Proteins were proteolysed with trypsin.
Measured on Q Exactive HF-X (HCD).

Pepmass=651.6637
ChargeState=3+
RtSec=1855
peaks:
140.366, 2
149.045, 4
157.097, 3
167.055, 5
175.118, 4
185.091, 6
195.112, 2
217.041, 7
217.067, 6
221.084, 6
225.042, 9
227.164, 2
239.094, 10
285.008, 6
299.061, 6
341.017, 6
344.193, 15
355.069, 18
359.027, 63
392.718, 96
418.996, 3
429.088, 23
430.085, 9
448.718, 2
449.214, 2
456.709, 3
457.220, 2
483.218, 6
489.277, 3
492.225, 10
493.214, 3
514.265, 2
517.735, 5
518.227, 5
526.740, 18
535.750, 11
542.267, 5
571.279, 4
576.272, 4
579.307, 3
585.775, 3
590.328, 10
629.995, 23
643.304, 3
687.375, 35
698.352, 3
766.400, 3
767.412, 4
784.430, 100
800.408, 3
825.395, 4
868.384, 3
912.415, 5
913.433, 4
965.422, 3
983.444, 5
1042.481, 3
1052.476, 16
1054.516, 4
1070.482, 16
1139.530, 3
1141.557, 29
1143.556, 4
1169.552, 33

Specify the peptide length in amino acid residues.
20 residues in total.

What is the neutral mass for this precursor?
The neutral mass is 1951.969 Da, from (m/z − 1.00728) × 3.

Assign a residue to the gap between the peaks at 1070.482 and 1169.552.
Difference 99.070, in line with valine (V) (residue mass 99.068).

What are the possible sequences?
{"SPSNRPSGEASVPPTSAVGR": "99%"}

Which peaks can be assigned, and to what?
157.097 is a_2+, 175.118 is y_1+, 185.091 is b_2+, 195.112 is internal PP, 344.193 is y_7++, 392.718 is y_8++, 456.709 is b_9++, 483.218 is b_10-H2O++, 489.277 is y_5+, 492.225 is b_10++, 526.740 is b_11-H2O++, 535.750 is b_11++, 542.267 is b_5+, 576.272 is b_12-H2O++, 590.328 is y_6+, 687.375 is y_7+, 767.412 is y_8-NH3+, 784.430 is y_8+, 912.415 is b_9+, 983.444 is b_10+, 1042.481 is a_11+, 1052.476 is b_11-H2O+, 1070.482 is b_11+, 1141.557 is a_12+, 1169.552 is b_12+

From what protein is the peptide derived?
Isoform 2 of Ataxin-2-like protein (Atxn2l, Q7TQH0-2), residues 422 to 441 (shared; other genes: 1).